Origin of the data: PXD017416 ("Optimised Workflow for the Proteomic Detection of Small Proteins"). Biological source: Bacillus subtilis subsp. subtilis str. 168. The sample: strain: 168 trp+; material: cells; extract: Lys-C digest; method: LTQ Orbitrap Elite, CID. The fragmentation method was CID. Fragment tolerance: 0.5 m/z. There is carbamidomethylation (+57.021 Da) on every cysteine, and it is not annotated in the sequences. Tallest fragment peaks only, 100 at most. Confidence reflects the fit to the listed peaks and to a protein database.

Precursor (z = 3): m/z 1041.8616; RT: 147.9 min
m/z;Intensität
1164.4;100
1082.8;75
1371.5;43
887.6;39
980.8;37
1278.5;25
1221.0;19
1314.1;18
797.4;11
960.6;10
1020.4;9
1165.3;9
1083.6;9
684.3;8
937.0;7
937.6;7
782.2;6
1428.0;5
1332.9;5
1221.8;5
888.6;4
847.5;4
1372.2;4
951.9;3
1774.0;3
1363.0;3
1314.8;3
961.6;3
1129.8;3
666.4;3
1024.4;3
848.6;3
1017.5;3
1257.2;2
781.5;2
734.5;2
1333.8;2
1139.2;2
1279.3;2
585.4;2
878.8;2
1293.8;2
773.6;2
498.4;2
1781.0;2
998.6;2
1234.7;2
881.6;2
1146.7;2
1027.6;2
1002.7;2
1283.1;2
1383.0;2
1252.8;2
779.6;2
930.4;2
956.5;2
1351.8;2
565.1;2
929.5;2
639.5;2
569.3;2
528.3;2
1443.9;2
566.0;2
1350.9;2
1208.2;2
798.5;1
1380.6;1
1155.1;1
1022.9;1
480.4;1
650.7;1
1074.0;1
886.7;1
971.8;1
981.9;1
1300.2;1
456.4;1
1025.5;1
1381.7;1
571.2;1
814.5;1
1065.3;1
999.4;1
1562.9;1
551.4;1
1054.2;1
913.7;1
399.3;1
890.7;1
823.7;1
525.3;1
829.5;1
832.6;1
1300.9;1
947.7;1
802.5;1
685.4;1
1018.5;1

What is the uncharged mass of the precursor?
By the relation M = (m/z − 1.00728) × 3, M is 3122.563 Da.

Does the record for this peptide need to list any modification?
Modifications to report: none.

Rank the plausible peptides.
1. VGLIDADIYGFSVPDMMGITVRPTIEGEK - 99%

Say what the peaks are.
666.4	b7-H2O
684.3	b7
685.4	b7 13C
781.5	y14 2+
797.4	b8
798.5	b8 13C
847.5	b16 2+
887.6	y16 2+
937.0	y17 2+
960.6	b9
961.6	b9 13C
980.8	y18 2+
1017.5	b10
1018.5	b10 13C
1082.8	y20 2+
1129.8	y10
1164.4	y21 2+ or b11
1221.0	y22 2+
1278.5	y23 2+
1314.1	y24 2+
1371.5	y25 2+
1428.0	y26 2+
1774.0	y16